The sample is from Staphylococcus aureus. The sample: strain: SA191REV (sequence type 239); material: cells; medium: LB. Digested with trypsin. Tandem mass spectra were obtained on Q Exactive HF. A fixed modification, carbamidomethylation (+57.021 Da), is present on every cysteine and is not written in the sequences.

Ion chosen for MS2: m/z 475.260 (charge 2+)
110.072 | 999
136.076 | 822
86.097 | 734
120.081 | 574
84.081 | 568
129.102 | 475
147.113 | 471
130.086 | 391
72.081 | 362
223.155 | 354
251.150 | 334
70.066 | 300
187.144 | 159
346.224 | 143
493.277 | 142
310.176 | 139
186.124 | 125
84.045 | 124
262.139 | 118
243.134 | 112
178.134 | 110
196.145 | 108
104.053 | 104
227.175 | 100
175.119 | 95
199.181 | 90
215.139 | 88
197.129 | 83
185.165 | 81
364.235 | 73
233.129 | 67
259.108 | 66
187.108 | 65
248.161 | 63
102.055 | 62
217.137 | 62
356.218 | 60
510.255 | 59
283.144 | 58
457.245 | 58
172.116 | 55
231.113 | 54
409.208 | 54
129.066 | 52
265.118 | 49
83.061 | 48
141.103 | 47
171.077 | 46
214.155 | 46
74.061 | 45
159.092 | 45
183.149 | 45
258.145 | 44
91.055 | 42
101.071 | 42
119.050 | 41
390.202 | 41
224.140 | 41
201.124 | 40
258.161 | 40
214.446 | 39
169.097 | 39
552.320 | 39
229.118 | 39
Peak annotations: 147.113 -> y1 +K, 310.176 -> y2 +Y, 457.245 -> y3 +F, 251.150 -> b2 +HL, 364.235 -> b3 +L, 493.277 -> b4 +E, 129.102 -> y1-18, 130.086 -> y1-17, 346.224 -> b3-18, 223.155 -> a2, 199.181 -> int(LL-28), 215.139 -> int(LE-28), 227.175 -> int(LL), 243.134 -> int(LE), 356.218 -> int(LLE), 390.202 -> int(LEF), 84.045 -> immonium E-18, 84.081 -> immonium K-17, 86.097 -> immonium L/I, 102.055 -> immonium E, 110.072 -> immonium H, 120.081 -> immonium F, 136.076 -> immonium Y
Proposed sequence: HLLEFYK (very high, 99%)
Chemical formula: C47H68N10O11 | Explained intensity: 69% | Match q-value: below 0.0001 | Neutral mass: 948.505 Da | Order taken from the database: H1-L2